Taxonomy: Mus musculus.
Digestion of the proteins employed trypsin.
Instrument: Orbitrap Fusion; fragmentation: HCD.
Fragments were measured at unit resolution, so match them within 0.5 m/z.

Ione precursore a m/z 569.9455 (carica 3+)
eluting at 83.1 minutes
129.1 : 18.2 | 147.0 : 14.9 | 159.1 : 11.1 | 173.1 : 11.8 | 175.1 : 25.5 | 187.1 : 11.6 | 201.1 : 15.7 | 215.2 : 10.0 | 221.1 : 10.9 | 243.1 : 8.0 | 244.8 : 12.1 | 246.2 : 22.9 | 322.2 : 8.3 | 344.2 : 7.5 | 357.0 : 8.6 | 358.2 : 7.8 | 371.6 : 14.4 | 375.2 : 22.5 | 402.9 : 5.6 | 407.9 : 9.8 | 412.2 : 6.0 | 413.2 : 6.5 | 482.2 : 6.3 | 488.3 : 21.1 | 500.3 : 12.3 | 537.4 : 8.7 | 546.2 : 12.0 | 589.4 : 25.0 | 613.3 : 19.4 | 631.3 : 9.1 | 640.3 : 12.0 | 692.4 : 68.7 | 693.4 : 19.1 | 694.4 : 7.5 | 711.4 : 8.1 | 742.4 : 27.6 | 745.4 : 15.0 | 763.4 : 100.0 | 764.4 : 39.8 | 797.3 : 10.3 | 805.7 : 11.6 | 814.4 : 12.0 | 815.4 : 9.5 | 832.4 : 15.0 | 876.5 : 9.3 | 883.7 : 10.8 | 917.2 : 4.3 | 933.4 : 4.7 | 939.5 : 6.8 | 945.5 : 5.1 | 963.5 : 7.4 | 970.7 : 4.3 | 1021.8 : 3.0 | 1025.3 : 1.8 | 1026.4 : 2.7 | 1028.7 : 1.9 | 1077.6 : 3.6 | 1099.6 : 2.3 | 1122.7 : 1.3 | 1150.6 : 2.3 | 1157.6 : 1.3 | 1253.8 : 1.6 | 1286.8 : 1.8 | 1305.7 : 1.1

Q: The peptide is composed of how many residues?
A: Residues: 16.

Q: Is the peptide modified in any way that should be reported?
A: Negative.

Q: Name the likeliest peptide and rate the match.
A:
1. SSLDDLNSLACTIEAR (confidence 0.99)

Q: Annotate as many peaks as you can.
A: y2 at 246.2, y3 at 375.2, y4 at 488.3, y4++ at 244.8, y5 at 589.4, y6 at 692.4, y7 at 763.4, y8 at 876.5, y9 at 963.5, y9++ at 482.2, y10 at 1077.6, y12 at 1305.7, b6 at 631.3, b7 at 745.4, b8 at 832.4, b9 at 945.5, y3-NH3 at 358.2, b6-H2O at 613.3, b8-H2O at 814.4, b8-H2O++ at 407.9, a2 at 147.0, y1 or b2 at 175.1, y6 isotope at 693.4, y7 isotope at 764.4

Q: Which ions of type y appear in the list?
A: y2, y3, y4, y5, y6, y7, y8, y9, y10 and y12.

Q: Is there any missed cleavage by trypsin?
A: None were missed.

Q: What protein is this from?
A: LINE-1 type transposase domain-containing protein 1 (L1td1, Q587J6), residues 566 to 581.